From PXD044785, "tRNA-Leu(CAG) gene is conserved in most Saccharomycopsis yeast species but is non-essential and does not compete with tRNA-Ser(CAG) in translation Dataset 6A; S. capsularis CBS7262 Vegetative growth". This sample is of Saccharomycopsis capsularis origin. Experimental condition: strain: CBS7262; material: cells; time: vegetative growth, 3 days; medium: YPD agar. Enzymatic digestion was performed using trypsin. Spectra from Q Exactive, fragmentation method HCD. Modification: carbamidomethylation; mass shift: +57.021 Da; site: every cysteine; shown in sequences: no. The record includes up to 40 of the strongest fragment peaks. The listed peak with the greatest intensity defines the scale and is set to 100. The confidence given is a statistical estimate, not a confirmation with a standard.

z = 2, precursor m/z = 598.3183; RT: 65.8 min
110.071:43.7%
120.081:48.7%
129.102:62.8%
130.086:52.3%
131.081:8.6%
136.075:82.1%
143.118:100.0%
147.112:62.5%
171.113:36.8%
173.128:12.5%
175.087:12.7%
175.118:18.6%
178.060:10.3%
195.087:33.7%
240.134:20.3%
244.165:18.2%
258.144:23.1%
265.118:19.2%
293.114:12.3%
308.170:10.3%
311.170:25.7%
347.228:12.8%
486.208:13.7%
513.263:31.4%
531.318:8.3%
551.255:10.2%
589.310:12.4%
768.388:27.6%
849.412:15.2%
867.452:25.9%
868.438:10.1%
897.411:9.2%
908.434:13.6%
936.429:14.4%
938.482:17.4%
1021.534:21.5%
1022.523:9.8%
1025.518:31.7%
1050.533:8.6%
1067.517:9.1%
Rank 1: GLSAVAQAESLK and a sodium ion in place of a proton (+21.982 Da), position not fixed by the fragments
Reliability: 0.90
Source protein: Small ribosomal subunit protein uS3 (DASC09_042380, A0AAV5QRY9)
Matched peaks:
110.071:43.7% "unknown"
120.081:48.7% "unknown"
129.102:62.8% "y1-H2O"
130.086:52.3% "y1-NH3"
131.081:8.6% "unknown"
136.075:82.1% "unknown"
143.118:100.0% "a2"
147.112:62.5% "y1"
171.113:36.8% "b2"
173.128:12.5% "unknown"
175.087:12.7% "unknown"
175.118:18.6% "unknown"
178.060:10.3% "unknown"
195.087:33.7% "unknown"
240.134:20.3% "b3-H2O"
244.165:18.2% "unknown"
258.144:23.1% "b3"
265.118:19.2% "unknown"
293.114:12.3% "unknown"
308.170:10.3% "unknown"
311.170:25.7% "b4-H2O"
347.228:12.8% "y3"
486.208:13.7% "unknown"
513.263:31.4% "y10++"
531.318:8.3% "unknown"
551.255:10.2% "unknown"
589.310:12.4% "parent-H2O++"
768.388:27.6% "y7"
849.412:15.2% "b9"
867.452:25.9% "y8"
868.438:10.1% "unknown"
897.411:9.2% "unknown"
908.434:13.6% "unknown"
936.429:14.4% "b10"
938.482:17.4% "y9"
1021.534:21.5% "unknown"
1022.523:9.8% "unknown"
1025.518:31.7% "y10"
1050.533:8.6% "unknown"
1067.517:9.1% "unknown"